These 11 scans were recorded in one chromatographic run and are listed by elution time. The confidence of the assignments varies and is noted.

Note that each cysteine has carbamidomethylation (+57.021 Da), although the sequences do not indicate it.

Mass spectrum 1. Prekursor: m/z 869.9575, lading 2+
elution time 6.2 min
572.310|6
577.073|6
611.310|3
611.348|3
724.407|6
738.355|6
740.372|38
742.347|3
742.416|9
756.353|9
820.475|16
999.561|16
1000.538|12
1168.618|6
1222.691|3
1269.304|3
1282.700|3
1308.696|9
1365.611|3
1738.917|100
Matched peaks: 740.372: y(6) | 572.310: b(5) | 999.561: b(9) | 1308.696: b(12) +PPD | 1738.917: parent
Peptide call: SKIQDKEGIPPDQQR
Confidence: toss-up

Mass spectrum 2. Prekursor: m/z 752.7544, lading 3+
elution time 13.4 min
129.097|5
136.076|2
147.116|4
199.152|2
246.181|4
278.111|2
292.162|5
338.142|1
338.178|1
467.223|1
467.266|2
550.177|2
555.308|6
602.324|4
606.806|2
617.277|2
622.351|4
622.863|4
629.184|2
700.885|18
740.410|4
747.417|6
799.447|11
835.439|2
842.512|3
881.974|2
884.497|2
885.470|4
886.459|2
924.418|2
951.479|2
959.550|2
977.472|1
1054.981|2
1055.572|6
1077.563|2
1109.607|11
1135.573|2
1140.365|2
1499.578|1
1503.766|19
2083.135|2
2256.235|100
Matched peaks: 246.181: y(2) +VK | 959.550: y(9) | 622.351: y(11)(2+) +QR | 884.497: b(8) | 881.974: b(16)(2+) | 1055.572: b(19)(2+) +FTV | 835.439: y(15)-18(2+) | 885.470: y(16)-17(2+) | 2256.235: parent
Peptide call: KRGQVVSEEQRPGTPLFTVK
Confidence: very likely
Mods: none
Chemical formula: C99H166N30O30
Mass error: +1.2 ppm
Backbone bonds with an ion: 6 of 19

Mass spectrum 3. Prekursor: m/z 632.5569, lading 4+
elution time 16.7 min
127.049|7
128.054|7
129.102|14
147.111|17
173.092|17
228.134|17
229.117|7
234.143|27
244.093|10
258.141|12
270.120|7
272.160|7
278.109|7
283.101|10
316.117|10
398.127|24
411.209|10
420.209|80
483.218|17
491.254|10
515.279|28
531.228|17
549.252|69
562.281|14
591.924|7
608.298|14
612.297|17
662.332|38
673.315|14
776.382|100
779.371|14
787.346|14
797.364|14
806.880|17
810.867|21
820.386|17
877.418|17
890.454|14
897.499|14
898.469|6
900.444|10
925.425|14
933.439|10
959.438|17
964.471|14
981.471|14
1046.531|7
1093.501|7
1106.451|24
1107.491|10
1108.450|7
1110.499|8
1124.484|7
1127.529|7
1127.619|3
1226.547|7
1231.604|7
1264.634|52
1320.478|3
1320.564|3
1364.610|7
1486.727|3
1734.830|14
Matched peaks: 147.111: y(1) +K | 234.143: y(2) +S | 420.209: y(4) +GE | 549.252: y(5) +E | 662.332: y(6) +L | 776.382: y(7) +N | 1124.484: b(9) | 933.439: b(16)(2+) | 129.102: y(1)-18 | 173.092: y(3)-18(2+) | 283.101: b(3)-18 | 398.127: b(4)-18 | 959.438: b(8)-18 | 1106.451: b(9)-18 | 810.867: b(14)-18(2+) | 1734.830: b(15)-17 | 981.471: b(17)-17(2+) | 228.134: int. IN | 229.117: int. DL
Peptide call: EGNDLYREM[Oxidation]KETGVINLEGESK
Confidence: very likely
Mods: oxidation on M9
Chemical formula: C105H171N29O41S
Mass error: +3.0 ppm
Backbone bonds with an ion: 7 of 21

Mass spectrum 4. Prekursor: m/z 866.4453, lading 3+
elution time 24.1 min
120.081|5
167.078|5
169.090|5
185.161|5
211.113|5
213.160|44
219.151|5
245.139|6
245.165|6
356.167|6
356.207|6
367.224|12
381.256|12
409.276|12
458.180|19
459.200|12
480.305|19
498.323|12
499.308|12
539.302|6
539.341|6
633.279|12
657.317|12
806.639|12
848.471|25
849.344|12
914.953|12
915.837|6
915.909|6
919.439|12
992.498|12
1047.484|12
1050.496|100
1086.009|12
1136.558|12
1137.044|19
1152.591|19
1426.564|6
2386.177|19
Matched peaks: 1152.591: y(10) | 914.953: y(16)(2+) | 1050.496: y(19)(2+) +PSS | 1086.009: y(20)(2+) +A | 1136.558: y(21)(2+) +T | 213.160: b(2) +VI | 498.323: b(5) +ITA | 409.276: b(4)-18 | 120.081: immonium F
Peptide call: VIITAPSSDAPM[Oxidation]FVVGVNEDKYTK
Confidence: very likely
Mods: oxidation on M12
Chemical formula: C116H185N27O38S
Mass error: +1.8 ppm
Backbone bonds with an ion: 6 of 23

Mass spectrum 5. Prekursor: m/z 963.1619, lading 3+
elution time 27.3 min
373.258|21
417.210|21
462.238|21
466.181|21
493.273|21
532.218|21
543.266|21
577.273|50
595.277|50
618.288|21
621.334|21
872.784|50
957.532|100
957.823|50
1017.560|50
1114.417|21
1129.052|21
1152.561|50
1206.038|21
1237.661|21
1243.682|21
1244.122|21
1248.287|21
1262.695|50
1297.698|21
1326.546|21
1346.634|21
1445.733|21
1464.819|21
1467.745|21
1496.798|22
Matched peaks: 957.532: y(9) | 1262.695: y(12) +PAH | 1244.122: y(24)(2+) | 595.277: b(6) | 1152.561: b(11) | 577.273: b(6)-18
Peptide call: GTLEGHNGWVTSLATTPAHPDLLLSGSR
Confidence: toss-up

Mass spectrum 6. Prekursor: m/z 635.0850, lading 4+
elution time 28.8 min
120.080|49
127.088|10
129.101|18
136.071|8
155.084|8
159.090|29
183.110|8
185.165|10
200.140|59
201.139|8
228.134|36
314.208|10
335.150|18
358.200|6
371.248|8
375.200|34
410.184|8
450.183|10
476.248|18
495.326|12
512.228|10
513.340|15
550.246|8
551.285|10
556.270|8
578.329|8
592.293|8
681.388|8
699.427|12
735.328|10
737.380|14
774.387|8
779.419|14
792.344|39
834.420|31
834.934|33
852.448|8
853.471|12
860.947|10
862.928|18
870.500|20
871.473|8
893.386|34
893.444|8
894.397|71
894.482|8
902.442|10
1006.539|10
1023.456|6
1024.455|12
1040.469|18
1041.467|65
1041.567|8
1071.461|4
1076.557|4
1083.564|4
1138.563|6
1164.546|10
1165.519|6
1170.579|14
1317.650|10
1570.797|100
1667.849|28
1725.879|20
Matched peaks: 894.482: y(8) | 1170.579: y(10) +EF | 1317.650: y(11) +F | 737.380: y(13)(2+) +GV | 1570.797: y(14) +P | 1667.849: y(15) +P | 834.420: y(15)(2+) | 862.928: y(16)(2+) +G | 200.140: b(2) +AK | 513.340: b(5) +TIV | 699.427: b(6) +W | 870.500: b(8) +NG | 129.101: y(1)-18 | 183.110: b(2)-17 | 495.326: b(5)-18 | 853.471: b(8)-17 | 314.208: int. TIV | 120.080: immonium F | 159.090: immonium W
Peptide call: AKTIVWNGPPGVFEFDKFAQGTK
Confidence: likely
Other possibilities: AKTIVWNGPPGVFEFEKFANGTK (long shot)
More than one peptide fits the precursor and some of the fragments.

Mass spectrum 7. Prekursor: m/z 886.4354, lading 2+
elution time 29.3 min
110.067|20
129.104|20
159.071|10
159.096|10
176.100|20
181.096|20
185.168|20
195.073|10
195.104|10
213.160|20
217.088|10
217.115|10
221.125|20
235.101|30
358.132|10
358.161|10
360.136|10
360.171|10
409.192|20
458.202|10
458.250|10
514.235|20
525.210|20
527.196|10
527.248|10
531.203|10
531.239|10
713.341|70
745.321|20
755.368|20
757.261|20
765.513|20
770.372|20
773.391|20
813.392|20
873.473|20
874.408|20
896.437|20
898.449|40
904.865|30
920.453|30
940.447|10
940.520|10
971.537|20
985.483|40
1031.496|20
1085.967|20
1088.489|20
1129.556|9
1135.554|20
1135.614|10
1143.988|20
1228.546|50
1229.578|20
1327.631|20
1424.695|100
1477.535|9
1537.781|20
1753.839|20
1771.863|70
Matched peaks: 898.449: y(8) | 985.483: y(9) +S | 1327.631: y(12) +VNE | 1424.695: y(13) +P | 1537.781: y(14) +L | 770.372: b(7)-17 | 527.248: int. PVNES
Peptide call: AYLPVNESFGFSGDLR
Confidence: very likely
Mods: none
Chemical formula: C81H118N20O25
Mass error: -0.8 ppm
Backbone bonds with an ion: 5 of 15

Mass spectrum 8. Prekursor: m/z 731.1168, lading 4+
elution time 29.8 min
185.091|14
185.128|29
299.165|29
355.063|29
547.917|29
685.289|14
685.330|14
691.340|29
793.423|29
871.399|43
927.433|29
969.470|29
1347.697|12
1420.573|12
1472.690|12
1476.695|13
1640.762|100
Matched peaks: 1640.762: y(15) | 871.399: y(16)(2+) +T | 969.470: y(18)(2+) +PV | 185.128: b(2) +AL | 185.091: int. SP
Peptide call: ALLELLDESPVTPGETRPAYDGYEASK
Confidence: toss-up

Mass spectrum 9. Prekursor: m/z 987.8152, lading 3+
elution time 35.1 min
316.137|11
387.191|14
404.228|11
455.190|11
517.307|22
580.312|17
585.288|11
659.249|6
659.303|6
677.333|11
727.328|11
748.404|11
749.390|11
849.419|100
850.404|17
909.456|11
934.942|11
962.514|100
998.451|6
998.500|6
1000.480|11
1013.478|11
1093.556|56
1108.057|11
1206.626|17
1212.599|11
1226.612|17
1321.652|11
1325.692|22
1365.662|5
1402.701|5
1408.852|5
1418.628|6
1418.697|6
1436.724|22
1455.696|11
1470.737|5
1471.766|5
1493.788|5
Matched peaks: 404.228: y(4) | 517.307: y(5) +L | 677.333: y(6) +C | 849.419: y(8) +TA | 962.514: y(9) +L | 1093.556: y(10) +M | 1206.626: y(11) +L | 1321.652: y(12) +D | 580.312: b(5) | 585.288: b(10)(2+) | 1226.612: b(11) +G | 1325.692: b(12) +V | 934.942: b(17)(2+) | 1000.480: b(18)(2+) +M | 387.191: y(4)-17 | 1418.697: y(13)-18 | 1436.724: b(13)-18
Peptide call: LSLHEPYTVEGVEADDLMLTACLAASR
Confidence: very likely
Mods: only the fixed ones
Chemical formula: C127H205N33O44S2
Mass error: -0.7 ppm
Backbone bonds with an ion: 12 of 26

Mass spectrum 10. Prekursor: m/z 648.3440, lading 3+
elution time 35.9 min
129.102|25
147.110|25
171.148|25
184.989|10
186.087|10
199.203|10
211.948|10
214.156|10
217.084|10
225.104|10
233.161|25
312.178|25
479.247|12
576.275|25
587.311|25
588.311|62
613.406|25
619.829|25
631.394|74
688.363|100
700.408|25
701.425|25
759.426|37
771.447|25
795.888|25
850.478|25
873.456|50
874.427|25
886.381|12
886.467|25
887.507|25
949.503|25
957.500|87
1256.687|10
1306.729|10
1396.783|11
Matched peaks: 147.110: y(1) +K | 688.363: y(6) | 873.456: y(8) +NA | 587.311: b(5) | 700.408: b(6) +L | 771.447: b(7) +A | 886.467: b(8) +D | 957.500: b(9) +A | 479.247: b(9)(2+) | 129.102: y(1)-18 | 619.829: b(12)-17(2+) | 186.087: int. NA
Peptide call: [Acetyl]-TRTSVLADALNAINNAEK
Confidence: very likely
Mods: acetylation on the N-terminus
Chemical formula: C81H139N25O30
Mass error: -0.9 ppm
Backbone bonds with an ion: 8 of 17

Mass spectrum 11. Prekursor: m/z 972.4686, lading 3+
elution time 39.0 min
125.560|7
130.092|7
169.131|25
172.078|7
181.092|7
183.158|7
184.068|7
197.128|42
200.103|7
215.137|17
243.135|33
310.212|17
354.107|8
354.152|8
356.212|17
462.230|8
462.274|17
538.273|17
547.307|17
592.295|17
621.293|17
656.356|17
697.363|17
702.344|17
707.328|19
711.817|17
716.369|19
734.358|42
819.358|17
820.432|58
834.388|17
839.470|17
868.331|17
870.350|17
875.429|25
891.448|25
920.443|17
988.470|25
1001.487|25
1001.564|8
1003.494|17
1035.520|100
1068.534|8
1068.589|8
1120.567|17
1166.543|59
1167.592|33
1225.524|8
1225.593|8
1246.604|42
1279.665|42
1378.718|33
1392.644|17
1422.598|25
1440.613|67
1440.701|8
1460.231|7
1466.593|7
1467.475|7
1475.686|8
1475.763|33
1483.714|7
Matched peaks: 547.307: y(5) | 707.328: y(6) +C | 820.432: y(7) +L | 891.448: y(8) +A | 1035.520: y(10) +GS | 1166.543: y(11) +M | 1378.718: y(13) +VI | 1475.763: y(14) +P | 243.135: b(2) +EL | 356.212: b(3) +L | 734.358: b(6) +SQY | 1225.524: b(11) | 1440.613: b(13) +NT | 716.369: b(6)-18 | 920.443: b(8)-18 | 1422.598: b(13)-18 | 215.137: a(2) | 169.131: int. PV-28 | 197.128: int. PV
Peptide call: ELLSQYGFDGDNTPVIMGSALCALESK
Confidence: very likely
Mods: only the fixed ones
Chemical formula: C126H199N31O44S2
Mass error: +3.8 ppm
Backbone bonds with an ion: 12 of 26

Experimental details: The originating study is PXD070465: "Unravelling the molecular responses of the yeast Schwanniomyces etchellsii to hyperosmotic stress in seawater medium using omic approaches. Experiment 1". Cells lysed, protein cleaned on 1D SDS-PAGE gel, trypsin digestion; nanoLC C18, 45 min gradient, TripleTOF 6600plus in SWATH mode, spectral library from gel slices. Recorded for this sample: organism: Schwanniomyces etchellsii; strain: CECT 11406; material: yeast cells. Digestion was done with trypsin. Spectrometer: TripleTOF 6600+.